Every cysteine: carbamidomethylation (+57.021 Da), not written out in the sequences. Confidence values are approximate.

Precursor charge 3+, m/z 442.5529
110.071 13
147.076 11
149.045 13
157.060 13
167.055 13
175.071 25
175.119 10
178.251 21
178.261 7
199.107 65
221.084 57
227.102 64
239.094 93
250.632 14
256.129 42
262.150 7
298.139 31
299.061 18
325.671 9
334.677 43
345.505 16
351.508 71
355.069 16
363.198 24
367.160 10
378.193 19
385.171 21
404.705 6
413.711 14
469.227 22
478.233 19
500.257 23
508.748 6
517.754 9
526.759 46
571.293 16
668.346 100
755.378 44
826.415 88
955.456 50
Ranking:
  SSVPEASPAHTSR 0.99
PTMs: none; Elemental formula: C54H88N18O21; Precursor mass error: -0.2 ppm; Matched intensity: 77%; Protein: Acyl-CoA dehydrogenase family member 10 (ACAD10, Q6JQN1); Precursor neutral mass: 1324.637 Da; Residues the ladder does not order: none
Peak annotations: 175.119 -> y1; 262.150 -> y2; 363.198 -> y3; 500.257 -> y4; 250.632 -> y4²⁺; 571.293 -> y5; 668.346 -> y6; 334.677 -> y6²⁺; 755.378 -> y7; 378.193 -> y7²⁺; 826.415 -> y8; 413.711 -> y8²⁺; 955.456 -> y9; 478.233 -> y9²⁺; 526.759 -> y10²⁺; 351.508 -> y10³⁺; 175.071 -> b2; 325.671 -> y6-H2O²⁺; 404.705 -> y8-H2O²⁺; 469.227 -> y9-H2O²⁺; 517.754 -> y10-H2O²⁺; 157.060 -> b2-H2O; 256.129 -> b3-H2O; 147.076 -> a2; 199.107 -> PE-CO internal; 227.102 -> PE internal; 298.139 -> PEA internal; 385.171 -> PEAS internal; 110.071 -> immonium H

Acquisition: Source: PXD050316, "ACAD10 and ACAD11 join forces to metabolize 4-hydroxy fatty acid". Origin (species): Homo sapiens. HA/SBP-tagged ACAD10 affinity-purified from HepG2 lysate with anti-HA or streptavidin beads; S-Trap digestion with trypsin/LysC; nano-LC reversed-phase C18 gradient; Orbitrap Fusion Lumos DDA with HCD, Orbitrap MS1/MS2; Proteome Discoverer Sequest search. The sample: material: cell lysate affinity pull-down; extract: anti-HA pull-down. The digestion used trypsin. Fragment spectra were generated by HCD and measured on Orbitrap Fusion Lumos.